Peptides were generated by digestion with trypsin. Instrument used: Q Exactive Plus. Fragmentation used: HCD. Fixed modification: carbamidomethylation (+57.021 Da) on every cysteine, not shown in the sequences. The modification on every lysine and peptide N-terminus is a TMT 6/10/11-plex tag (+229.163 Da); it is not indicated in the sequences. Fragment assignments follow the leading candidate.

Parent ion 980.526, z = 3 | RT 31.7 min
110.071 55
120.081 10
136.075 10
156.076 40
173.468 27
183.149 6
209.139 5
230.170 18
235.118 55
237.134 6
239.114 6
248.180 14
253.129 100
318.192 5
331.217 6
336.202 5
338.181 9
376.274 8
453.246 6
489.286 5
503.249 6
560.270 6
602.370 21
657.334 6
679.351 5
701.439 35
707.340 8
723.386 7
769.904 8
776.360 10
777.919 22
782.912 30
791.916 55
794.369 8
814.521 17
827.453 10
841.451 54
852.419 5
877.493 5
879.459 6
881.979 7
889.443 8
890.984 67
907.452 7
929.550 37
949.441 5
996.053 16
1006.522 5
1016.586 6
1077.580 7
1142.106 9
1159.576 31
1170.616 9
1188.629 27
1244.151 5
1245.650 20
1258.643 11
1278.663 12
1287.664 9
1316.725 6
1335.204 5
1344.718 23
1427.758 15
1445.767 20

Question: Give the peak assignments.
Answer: {"H immonium": 110.071, "F immonium": 120.081, "Y immonium": 136.075, "y(1)": 156.076, "int. HV-28": 209.139, "intact tag": 230.170, "y(2)-18": 235.118, "int. HV": 237.134, "int. TH": 239.114, "y(2)": 253.129, "b(1)": 331.217, "int. HVV": 336.202, "int. VTH": 338.181, "y(4)": 453.246, "b(3)": 489.286, "int. PIYE": 503.249, "int. PIYEG": 560.270, "b(4)": 602.370, "y(6)": 657.334, "b(5)": 701.439, "int. PIYEGF": 707.340, "b(14)-18^2": 782.912, "b(14)^2": 791.916, "b(6)": 814.521, "b(15)^2": 841.451, "b(16)-18^2": 881.979, "b(16)^2": 890.984, "b(7)": 929.550, "y(8)": 949.441, "b(18)^2": 996.053, "b(8)": 1016.586, "b(19)^2": 1077.580, "b(20)^2": 1142.106, "y(10)": 1159.576, "b(21)^2": 1170.616, "b(10)": 1188.629, "b(22)^2": 1244.151, "b(11)": 1245.650, "y(11)": 1258.643, "b(23)-18^2": 1278.663, "b(23)^2": 1287.664, "a(12)": 1316.725, "b(24)-18^2": 1335.204, "b(12)": 1344.718, "b(13)-18": 1427.758, "b(13)": 1445.767}

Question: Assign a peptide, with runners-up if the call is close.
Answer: TTGIVLDSGDGVTHVVPIYEGFSLPH
Estimated confidence: highly likely, 90%
Alternative assignments: none close

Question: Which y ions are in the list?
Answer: y1, y2, y4, y6, y8, y10 and y11.

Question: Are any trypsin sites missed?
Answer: The peptide contains none.

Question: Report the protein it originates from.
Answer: Actin (CTHT_0062070, G0SE15, Chaetomium thermophilum), residues 148 to 173.

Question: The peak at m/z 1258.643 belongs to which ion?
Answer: m/z 1258.643 represents y(11), namely the last 11 residues (VPIYEGFSLPH), charge 1+.